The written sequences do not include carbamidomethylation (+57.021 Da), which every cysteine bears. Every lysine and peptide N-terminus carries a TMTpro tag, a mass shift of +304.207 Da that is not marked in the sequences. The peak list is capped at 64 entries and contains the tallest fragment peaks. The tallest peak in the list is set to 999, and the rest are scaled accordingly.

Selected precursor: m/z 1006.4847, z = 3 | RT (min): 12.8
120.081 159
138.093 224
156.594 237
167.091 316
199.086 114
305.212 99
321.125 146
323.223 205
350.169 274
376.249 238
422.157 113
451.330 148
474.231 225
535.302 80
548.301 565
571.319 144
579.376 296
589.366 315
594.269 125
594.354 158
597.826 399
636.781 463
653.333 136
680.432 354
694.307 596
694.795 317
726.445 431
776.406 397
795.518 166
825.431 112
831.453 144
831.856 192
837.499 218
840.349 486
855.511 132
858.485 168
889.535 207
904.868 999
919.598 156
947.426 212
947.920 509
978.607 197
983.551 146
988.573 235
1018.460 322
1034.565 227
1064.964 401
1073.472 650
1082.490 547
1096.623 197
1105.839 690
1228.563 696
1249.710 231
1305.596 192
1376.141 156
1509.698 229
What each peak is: y2 (579.376) | y3 (726.445) | y5 (983.551) | y6 (1096.623) | b2 (548.301) | b4 (776.406) | b8^2 (636.781) | b9^2 (694.307) | b11^2 (840.349) | b12^2 (904.868) | b15^2 (1082.490) | b15-18^2 (1073.472) | internal YEE (422.157) | Imm-F (120.081) | whole tag (305.212)
Call: QDLDDDEHDYEEILEQFQK (0.99)
Precursor error: -3.7 ppm; Bond coverage: 11 of 18; Protein match: Protein THEMIS2 (THEMIS2, Q5TEJ8); Observed mass: 3016.432 Da; Residues whose order the peaks leave open: Q1-D2, L3-D4, D5-H8, Y10-E11, Q18-K19

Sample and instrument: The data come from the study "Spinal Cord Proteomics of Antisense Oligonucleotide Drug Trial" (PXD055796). Sample from Homo sapiens. The sample: run type: fraction series; material: spinal cord tissue; extract: high-pH reversed-phase peptide fraction; fraction: 43. Proteins were digested with trypsin. MS/MS on Orbitrap Astral, fragmentation by HCD.